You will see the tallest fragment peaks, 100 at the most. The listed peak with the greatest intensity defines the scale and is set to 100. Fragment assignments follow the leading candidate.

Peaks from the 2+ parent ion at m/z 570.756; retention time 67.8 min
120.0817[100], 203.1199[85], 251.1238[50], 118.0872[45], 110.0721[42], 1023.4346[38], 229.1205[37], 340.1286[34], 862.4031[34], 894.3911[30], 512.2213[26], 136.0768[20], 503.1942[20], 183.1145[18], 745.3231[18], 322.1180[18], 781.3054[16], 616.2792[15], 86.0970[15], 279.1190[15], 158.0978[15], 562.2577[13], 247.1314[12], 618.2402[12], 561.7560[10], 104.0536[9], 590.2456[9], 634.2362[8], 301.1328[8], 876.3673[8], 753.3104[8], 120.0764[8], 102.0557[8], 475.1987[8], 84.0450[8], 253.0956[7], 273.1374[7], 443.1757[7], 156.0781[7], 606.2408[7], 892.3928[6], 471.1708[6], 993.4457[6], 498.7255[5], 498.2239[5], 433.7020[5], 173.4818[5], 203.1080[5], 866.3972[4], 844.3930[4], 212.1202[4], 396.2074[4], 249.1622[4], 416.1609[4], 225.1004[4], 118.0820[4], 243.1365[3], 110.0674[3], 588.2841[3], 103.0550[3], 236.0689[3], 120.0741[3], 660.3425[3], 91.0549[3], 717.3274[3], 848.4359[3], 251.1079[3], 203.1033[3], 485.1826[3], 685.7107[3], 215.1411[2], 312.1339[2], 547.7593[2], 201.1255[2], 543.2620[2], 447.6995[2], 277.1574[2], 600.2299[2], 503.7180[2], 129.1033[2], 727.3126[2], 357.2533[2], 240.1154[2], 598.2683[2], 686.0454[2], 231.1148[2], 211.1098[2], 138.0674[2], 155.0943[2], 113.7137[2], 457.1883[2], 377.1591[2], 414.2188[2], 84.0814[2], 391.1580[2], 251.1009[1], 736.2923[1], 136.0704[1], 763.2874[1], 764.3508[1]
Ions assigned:
  118.0872 y1
  247.1314 y2
  660.3425 y5
  862.4031 y7
  993.4457 y8
  279.1190 b2
  618.2402 b5
  781.3054 b6
  391.1580 b6++
  894.3911 b7
  447.6995 b7++
  1023.4346 b8
  512.2213 b8++
  229.1205 y2-H2O
  844.3930 y7-H2O
  600.2299 b5-H2O
  763.2874 b6-H2O
  251.1238 a2
  590.2456 a5
  753.3104 a6
  866.3972 a7
  561.7560 precursor-H2O++
  215.1411 int. LE-CO
  225.1004 int. DH-CO
  243.1365 int. LE
  249.1622 int. YL-CO
  253.0956 int. DH
  273.1374 int. HY-CO
  277.1574 int. YL
  301.1328 int. HY
  322.1180 int. SDH-H2O
  340.1286 int. SDH
  414.2188 int. HYL
  416.1609 int. DHY
  471.1708 int. MSDH
  503.1942 int. SDHY
  543.2620 int. HYLE
  84.0450 imm E-H2O
  86.0970 imm L/I
  102.0557 imm E
  104.0536 imm M
  110.0721 imm H
  120.0817 imm F
  136.0768 imm Y
  562.2577 precursor-H2O++ iso1
Sequences that fit:
- FMSDHYLEV - 0.99
Modifications: none
Elemental formula: C52H73N11O16S
Theoretical neutral mass: 1139.4957 Da
Share of listed intensity explained: 69%
Bond coverage: 7 of 8
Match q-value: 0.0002
Protein: Kelch repeat and BTB domain-containing protein 11 (KBTBD11, O94819)
Protein positions: 258-266
Order taken from the database: S3-D4

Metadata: Origin (species): Homo sapiens. Sample details: run type: fraction series; strain: SK-N-MC expressing HLA-A*02:01; material: cells; health: Ewing sarcoma; treatment: interferon gamma; dose: 100 IU/mL; time: 24 h; extract: HLA class I peptides (bb7.2 immunoprecipitation); fraction: 2. The peptides were not produced by a protease digestion step. Fragmentation by HCD; spectra measured on Orbitrap Fusion.